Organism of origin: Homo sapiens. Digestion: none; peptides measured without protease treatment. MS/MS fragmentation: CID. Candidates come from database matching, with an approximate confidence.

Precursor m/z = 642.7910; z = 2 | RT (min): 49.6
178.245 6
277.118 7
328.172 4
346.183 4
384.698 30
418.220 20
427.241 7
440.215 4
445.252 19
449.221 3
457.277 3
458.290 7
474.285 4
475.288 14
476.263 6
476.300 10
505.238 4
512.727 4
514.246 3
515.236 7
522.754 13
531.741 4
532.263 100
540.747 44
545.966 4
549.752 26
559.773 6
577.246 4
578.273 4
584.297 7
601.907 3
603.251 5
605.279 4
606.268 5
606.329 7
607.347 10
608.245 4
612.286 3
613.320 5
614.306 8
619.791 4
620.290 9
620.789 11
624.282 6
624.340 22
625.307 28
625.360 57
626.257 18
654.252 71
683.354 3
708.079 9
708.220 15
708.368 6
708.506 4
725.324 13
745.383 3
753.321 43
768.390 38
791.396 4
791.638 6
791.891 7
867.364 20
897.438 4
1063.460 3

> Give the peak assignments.
418.220 (y3), 532.263 (y4), 768.390 (y6), 384.698 (y6^2+), 897.438 (y7), 449.221 (y7^2+), 522.754 (y8^2+), 654.252 (b5), 753.321 (b6), 867.364 (b7), 540.747 (b9^2+), 515.236 (y4-NH3), 614.306 (y5-NH3), 440.215 (y7-H2O^2+), 514.246 (y8-NH3^2+), 578.273 (y9-H2O^2+), 1063.460 (b9-NH3), 531.741 (b9-H2O^2+), 626.257 (a5), 725.324 (a6), 277.118 (int(EF)), 328.172 (int(NGR)), 427.241 (int(VNGR))

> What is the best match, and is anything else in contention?
(pyro)-QEFEHVNGRW
How sure: 0.99

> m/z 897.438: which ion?
The ion observed at m/z 897.438 is y7. It represents the last 7 residues (EHVNGRW), charge 1+.

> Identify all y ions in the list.
y3, y4, y6, y7 and y8.

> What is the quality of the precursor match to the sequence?
By calculation the m/z is 642.7914, which means an error of -0.7 ppm.

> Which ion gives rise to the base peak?
At m/z 532.263: y4, corresponding to the last 4 residues (NGRW), charge 1+.